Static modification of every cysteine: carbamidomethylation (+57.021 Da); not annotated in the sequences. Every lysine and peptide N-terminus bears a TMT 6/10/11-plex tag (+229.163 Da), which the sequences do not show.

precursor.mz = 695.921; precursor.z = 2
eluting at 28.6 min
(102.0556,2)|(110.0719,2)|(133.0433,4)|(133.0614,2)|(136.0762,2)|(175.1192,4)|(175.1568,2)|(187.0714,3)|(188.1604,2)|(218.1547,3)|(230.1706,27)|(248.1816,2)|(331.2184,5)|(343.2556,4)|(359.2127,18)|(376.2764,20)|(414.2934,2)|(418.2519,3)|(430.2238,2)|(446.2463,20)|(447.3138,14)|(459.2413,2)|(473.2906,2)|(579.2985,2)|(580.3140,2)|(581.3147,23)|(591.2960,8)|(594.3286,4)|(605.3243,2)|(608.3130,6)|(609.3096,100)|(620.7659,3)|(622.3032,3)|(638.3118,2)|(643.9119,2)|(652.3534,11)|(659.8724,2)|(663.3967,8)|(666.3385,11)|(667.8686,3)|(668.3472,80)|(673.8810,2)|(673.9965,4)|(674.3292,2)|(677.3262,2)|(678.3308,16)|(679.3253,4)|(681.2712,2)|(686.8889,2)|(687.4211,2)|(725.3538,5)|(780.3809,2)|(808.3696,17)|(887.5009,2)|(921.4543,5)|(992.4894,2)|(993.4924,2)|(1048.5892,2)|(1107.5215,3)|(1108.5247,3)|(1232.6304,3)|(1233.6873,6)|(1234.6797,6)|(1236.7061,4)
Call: LASSEGLQK - very low
Peak identities:
(102.0556,2) = imm(E)|(110.0719,2) = ?|(133.0433,4) = ?|(133.0614,2) = ?|(136.0762,2) = ?|(175.1192,4) = ?|(175.1568,2) = ?|(187.0714,3) = ?|(188.1604,2) = ?|(218.1547,3) = ?|(230.1706,27) = cleaved tag|(248.1816,2) = ?|(331.2184,5) = ?|(343.2556,4) = b1|(359.2127,18) = ?|(376.2764,20) = y1|(414.2934,2) = b2|(418.2519,3) = ?|(430.2238,2) = ?|(446.2463,20) = ?|(447.3138,14) = ?|(459.2413,2) = ?|(473.2906,2) = ?|(579.2985,2) = ?|(580.3140,2) = ?|(581.3147,23) = ?|(591.2960,8) = ?|(594.3286,4) = ?|(605.3243,2) = ?|(608.3130,6) = ?|(609.3096,100) = ?|(620.7659,3) = ?|(622.3032,3) = ?|(638.3118,2) = ?|(643.9119,2) = ?|(652.3534,11) = ?|(659.8724,2) = ?|(663.3967,8) = ?|(666.3385,11) = ?|(667.8686,3) = ?|(668.3472,80) = ?|(673.8810,2) = ?|(673.9965,4) = ?|(674.3292,2) = ?|(677.3262,2) = ?|(678.3308,16) = ?|(679.3253,4) = ?|(681.2712,2) = ?|(686.8889,2) = ?|(687.4211,2) = ?|(725.3538,5) = ?|(780.3809,2) = ?|(808.3696,17) = ?|(887.5009,2) = b7|(921.4543,5) = ?|(992.4894,2) = ?|(993.4924,2) = ?|(1048.5892,2) = y8|(1107.5215,3) = ?|(1108.5247,3) = ?|(1232.6304,3) = ?|(1233.6873,6) = ?|(1234.6797,6) = ?|(1236.7061,4) = ?

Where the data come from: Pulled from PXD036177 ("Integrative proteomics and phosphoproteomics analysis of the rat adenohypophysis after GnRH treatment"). The sample is from Rattus norvegicus. The sample: material: adenohypophysis; multiplexed conditions: negative control and GnRH (gonadorelin) treated. The digesting enzyme was trypsin. Acquired on Q Exactive HF with HCD.